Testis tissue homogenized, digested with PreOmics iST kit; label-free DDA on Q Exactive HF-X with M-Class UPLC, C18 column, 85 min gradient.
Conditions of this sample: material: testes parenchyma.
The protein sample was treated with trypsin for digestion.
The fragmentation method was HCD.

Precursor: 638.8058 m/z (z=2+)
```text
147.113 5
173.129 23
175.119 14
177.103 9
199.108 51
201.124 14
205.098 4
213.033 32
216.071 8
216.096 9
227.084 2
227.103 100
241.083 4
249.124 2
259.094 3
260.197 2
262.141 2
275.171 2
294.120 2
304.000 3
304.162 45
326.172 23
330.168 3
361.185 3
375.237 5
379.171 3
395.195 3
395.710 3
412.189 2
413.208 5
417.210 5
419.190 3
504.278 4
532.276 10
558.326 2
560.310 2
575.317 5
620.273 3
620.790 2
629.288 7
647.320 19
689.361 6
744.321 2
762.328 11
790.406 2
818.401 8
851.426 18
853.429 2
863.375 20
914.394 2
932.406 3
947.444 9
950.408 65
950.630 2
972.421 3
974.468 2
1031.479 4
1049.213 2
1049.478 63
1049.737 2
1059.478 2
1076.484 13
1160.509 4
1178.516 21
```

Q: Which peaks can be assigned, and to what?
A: {"a2": 173.13, "y1": 175.12, "b2": 201.12, "b3": 330.17, "y3": 375.24, "y4": 504.28, "y5": 575.32, "y6": 689.36, "y7": 818.40, "y8": 947.44, "y9": 1076.48}

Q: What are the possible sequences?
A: SLEEENAESLR
Probability: 99%
Not ruled out: nothing close
Probably co-isolated: PEVSTDDLDER/2 at m/z 638.29, with b2 227.10, y2 304.16, b3 326.17, y3 419.19, y4 532.28, y6 762.33, y7 863.38, y8 950.41, b9 972.42, y9 1049.48, y10 1178.52